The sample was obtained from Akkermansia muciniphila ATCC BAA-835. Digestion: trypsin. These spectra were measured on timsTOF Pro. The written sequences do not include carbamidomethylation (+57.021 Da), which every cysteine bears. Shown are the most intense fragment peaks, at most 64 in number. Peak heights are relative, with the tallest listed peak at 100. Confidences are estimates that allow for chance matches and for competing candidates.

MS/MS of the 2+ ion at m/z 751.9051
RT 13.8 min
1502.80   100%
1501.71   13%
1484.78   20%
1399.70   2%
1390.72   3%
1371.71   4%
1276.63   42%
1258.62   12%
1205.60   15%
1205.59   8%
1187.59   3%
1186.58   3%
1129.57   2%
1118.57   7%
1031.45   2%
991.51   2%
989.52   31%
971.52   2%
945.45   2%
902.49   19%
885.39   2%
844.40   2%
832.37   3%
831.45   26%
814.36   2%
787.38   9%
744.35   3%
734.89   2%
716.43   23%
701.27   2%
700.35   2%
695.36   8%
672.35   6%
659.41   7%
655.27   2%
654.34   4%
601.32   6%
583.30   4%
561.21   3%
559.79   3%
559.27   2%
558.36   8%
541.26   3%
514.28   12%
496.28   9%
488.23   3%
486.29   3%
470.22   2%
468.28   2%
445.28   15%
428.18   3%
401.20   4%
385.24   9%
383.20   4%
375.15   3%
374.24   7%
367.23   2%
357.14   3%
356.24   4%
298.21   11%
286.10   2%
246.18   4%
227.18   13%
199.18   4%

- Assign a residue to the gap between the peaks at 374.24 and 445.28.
  The separation is 71.04, consistent with alanine (A) at residue mass 71.04.

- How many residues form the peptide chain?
  Number of residues: 15.

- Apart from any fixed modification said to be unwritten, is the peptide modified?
  Modifications to report: none.

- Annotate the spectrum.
  246.18 = y2, 374.24 = y3, 445.28 = y4, 558.36 = y5, 659.41 = y6, 716.43 = y7, 831.45 = y8, 902.49 = y9, 989.52 = y10, 1118.57 = y11, 559.79 = y11²⁺, 1205.60 = y12, 1276.63 = y13, 695.36 = y14²⁺, 227.18 = b2, 298.21 = b3, 385.24 = b4, 514.28 = b5, 601.32 = b6, 672.35 = b7, 787.38 = b8, 844.40 = b9, 945.45 = b10, 1129.57 = b12, 971.52 = y10-H2O, 1187.59 = y12-H2O, 1258.62 = y13-H2O, 1371.71 = y14-H2O, 367.23 = b4-H2O, 496.28 = b5-H2O, 583.30 = b6-H2O, 654.34 = b7-H2O, 199.18 = a2, 486.29 = a5, 1502.80 = precursor, 375.15 = int(ASES), 401.20 = int(IASE)

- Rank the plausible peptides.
  LIASESADGTIAQVK
Estimated confidence: 0.99

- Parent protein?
  Phenylalanine--tRNA ligase beta subunit (pheT, B2UP38), residues 546 to 560.

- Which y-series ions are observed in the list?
  y2, y3, y4, y5, y6, y7, y8, y9, y10, y11, y12, y13 and y14.

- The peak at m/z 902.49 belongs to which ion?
  m/z: 902.49 | Ion: y9 | Description: the last 9 residues (ADGTIAQVK), charge 1+